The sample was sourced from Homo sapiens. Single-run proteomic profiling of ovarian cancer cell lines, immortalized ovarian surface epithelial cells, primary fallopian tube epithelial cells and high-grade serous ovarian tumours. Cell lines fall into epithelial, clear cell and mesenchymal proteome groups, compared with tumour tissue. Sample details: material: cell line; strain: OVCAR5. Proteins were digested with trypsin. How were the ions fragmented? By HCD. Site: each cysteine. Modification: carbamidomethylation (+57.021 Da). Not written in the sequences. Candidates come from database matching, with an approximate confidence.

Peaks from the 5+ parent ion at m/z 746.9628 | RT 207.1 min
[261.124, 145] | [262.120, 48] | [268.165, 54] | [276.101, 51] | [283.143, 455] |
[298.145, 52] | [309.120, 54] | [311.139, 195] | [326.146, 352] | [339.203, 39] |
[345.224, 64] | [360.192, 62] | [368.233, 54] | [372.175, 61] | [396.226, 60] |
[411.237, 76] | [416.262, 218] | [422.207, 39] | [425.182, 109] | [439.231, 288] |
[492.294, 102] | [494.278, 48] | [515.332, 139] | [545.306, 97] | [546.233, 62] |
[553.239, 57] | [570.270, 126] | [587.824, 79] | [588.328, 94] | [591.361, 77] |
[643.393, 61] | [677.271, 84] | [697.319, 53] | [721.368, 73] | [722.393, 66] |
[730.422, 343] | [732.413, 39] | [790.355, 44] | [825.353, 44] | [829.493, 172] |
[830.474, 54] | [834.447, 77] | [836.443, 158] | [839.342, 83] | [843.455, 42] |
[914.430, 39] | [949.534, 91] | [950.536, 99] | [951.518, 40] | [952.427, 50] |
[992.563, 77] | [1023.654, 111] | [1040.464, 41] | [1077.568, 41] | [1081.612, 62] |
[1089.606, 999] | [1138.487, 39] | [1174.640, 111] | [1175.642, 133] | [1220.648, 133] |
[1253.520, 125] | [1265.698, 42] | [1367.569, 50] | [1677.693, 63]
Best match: YFNPTGAHASGCIGEDPQGIPNNLMPYVSQVAIGR (very likely)
Modified residues: only the fixed ones
Molecular formula: C163H248N46O51S2
Precursor mass error: +2.9 ppm
Source protein: UDP-glucose 4-epimerase (GALE, Q14376)
Location: 185-219
Organism: Homo sapiens
Neutral mass: 3729.778 Da
Order not shown by the fragments: Y1-F2, P4-D16, P17-L24, I33-R35
Ion assignments: y10 at 1089.61; a2 at 283.14; internal PNN at 326.15; y7 at 730.42; internal IPNN at 439.23; y4 at 416.26; b2 at 311.14; y8 at 829.49; internal PY at 261.12; y5 at 515.33; y11 at 1220.65; internal PNNLM at 570.27; b3 at 425.18; y10(2+) at 545.31; b16(2+) at 839.34; y9 at 992.56; y3 at 345.22; b16 at 1677.69; internal PYV at 360.19; y6 at 643.39; internal PQGI at 396.23; internal GIP at 268.17; internal FN at 262.12
Probably mixed in: M[+15.9949]QAQAMLEGSPQLNMVGLFR (3+, m/z 746.37): b2 at 276.10; y4 at 492.29; b5 at 546.23; y5 at 591.36; b6 at 677.27; b7 at 790.36; y7 at 836.44; y8 at 949.53; y10 at 1174.64